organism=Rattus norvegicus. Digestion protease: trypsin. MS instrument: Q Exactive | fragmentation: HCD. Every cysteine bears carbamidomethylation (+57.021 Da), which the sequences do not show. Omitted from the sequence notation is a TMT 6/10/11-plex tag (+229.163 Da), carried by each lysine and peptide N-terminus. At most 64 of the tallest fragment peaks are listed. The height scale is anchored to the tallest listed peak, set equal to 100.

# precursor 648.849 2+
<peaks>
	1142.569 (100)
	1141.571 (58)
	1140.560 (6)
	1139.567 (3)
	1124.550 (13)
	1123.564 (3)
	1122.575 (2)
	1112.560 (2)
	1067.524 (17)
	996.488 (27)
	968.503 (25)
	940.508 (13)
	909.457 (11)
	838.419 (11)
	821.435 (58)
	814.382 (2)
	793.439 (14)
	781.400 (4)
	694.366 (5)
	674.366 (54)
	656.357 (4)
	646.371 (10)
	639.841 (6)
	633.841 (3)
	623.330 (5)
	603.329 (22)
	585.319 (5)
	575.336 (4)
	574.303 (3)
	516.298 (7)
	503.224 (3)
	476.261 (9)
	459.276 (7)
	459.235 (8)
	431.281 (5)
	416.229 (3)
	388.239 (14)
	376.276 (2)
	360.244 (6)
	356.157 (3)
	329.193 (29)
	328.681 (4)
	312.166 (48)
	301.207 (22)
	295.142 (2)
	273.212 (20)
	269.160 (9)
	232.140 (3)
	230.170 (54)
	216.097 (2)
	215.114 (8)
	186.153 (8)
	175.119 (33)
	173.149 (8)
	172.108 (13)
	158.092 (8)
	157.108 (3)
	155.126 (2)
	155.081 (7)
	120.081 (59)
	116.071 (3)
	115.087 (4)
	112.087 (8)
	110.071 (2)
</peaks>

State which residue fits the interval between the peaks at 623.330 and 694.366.
Observed difference: 71.036. Matching residue: alanine (A). Residue mass: 71.037.

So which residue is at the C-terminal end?
It is arginine (R).

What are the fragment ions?
y1 +R 175.119, y2 +G 232.140, y3 +P 329.193, y4 +F 476.261, y5 +F 623.330, y5++ 312.166, y6 +A 694.366, y7 +S 781.400, y8 +G 838.419, y9 +A 909.457, y10 +S 996.488, b1 +A 301.207, b2 +S 388.239, b3 +A 459.276, b4 +G 516.298, b5 +S 603.329, b6 +A 674.366, b7 +F 821.435, b8 +F 968.503, b10 +PG 1122.575, y1-H2O 157.108, y1-NH3 158.092, y2-NH3 215.114, y4-NH3 459.235, b5-H2O 585.319, b6-H2O 656.357, a1 273.212, a2 360.244, a3 431.281, a5 575.336, a6 646.371, a7 793.439, a8 940.508, precursor-H2O++ 639.841, int. PG 155.081, int. SAG 216.097, int. FF 295.142, Imm-R-NH3 112.087, Imm-F 120.081, whole tag 230.170

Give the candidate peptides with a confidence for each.
ASAGSAFFPGR, probability 0.99

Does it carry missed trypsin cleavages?
Missed sites: 0.

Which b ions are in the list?
b1, b2, b3, b4, b5, b6, b7, b8 and b10.